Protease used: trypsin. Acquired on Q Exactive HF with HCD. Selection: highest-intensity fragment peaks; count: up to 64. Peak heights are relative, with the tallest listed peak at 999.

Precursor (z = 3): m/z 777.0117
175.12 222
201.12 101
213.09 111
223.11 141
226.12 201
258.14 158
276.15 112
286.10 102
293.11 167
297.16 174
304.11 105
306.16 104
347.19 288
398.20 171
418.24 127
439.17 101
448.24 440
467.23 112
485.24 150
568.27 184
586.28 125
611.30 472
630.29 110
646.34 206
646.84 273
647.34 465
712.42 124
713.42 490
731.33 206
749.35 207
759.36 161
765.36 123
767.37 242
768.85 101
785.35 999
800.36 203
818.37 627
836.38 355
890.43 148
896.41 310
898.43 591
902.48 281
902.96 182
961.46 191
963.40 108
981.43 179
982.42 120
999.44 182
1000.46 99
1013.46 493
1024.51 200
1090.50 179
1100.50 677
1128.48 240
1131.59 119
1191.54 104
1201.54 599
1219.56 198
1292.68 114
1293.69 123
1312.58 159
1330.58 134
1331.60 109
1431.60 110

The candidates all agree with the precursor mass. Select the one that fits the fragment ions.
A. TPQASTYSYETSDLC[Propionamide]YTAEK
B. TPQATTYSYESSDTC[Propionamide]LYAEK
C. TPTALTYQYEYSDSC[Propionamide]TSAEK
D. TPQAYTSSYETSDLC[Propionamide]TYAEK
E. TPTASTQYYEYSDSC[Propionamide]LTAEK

Best fit: A
The counts of b and y ions that match are 19 for A, 7 for B, 3 for C, 16 for D and 4 for E.

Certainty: probable
Peak identities: int PQ 226.12, y_2-H2O 258.14, y_2 276.15, int TSD-H2O 286.10, int YE 293.11, int PQA 297.16, int TSD 304.11, y_5++ 306.16, y_3 347.19, b_4 398.20, int C[Propionamide]YT 439.17, y_4 448.24, b_5-H2O 467.23, b_5 485.24, b_6-H2O 568.27, b_6 586.28, y_5 611.30, b_7-H2O 731.33, b_7 749.35, y_6 785.35, b_8-H2O 818.37, b_8 836.38, y_7 898.43, b_9-H2O 981.43, b_9-NH3 982.42, b_9 999.44, y_8 1013.46, y_9 1100.50, b_10 1128.48, y_10 1201.54, y_11-H2O 1312.58, y_11 1330.58, b_13 1431.60